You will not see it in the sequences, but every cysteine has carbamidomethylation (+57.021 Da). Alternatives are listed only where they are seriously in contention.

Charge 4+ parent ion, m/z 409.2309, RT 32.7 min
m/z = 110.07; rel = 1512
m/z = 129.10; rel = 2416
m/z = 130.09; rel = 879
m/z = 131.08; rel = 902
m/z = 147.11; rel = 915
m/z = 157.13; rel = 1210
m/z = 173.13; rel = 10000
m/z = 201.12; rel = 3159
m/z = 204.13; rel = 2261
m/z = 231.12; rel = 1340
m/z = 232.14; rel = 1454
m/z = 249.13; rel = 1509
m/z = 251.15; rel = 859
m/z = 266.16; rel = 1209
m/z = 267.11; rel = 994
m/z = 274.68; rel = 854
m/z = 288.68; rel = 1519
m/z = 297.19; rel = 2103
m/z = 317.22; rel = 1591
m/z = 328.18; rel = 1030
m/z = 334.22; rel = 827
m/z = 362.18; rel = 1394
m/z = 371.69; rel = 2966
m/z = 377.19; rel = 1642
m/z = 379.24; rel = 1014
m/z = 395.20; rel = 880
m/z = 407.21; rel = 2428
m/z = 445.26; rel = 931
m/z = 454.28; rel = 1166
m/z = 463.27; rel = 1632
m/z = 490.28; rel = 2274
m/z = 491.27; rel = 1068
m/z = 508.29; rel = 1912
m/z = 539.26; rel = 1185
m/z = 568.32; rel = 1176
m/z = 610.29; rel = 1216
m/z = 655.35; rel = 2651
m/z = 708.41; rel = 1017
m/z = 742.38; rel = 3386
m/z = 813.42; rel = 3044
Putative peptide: KHELLSLASSNHLGK
Match confidence: 99%
PTMs: none
Molecular formula: C71H120N22O22
Error: -0.2 ppm
From protein: Eukaryotic translation initiation factor 3 subunit H (EIF3H, O15372)
Protein positions: 227-241
Organism: Homo sapiens
Ion assignments:
int LS-CO: 173.13
y7: 742.38
int LS: 201.12
y8: 813.42
y7 2+: 371.69
y6: 655.35
y8 2+: 407.21
y1-H2O: 129.10
b9 2+: 490.28
y2: 204.13
b4: 508.29
b3-H2O: 377.19
y3: 317.22
imm(H): 110.07
b2-NH3: 249.13
b2: 266.16
y5: 568.32
y4: 454.28
y6 2+: 328.18
b6: 708.41
int HE: 267.11
y1: 147.11
b3: 395.20
y1-NH3: 130.09
int HL: 251.15

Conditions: The sample is from Homo sapiens. Fragmentation used: HCD.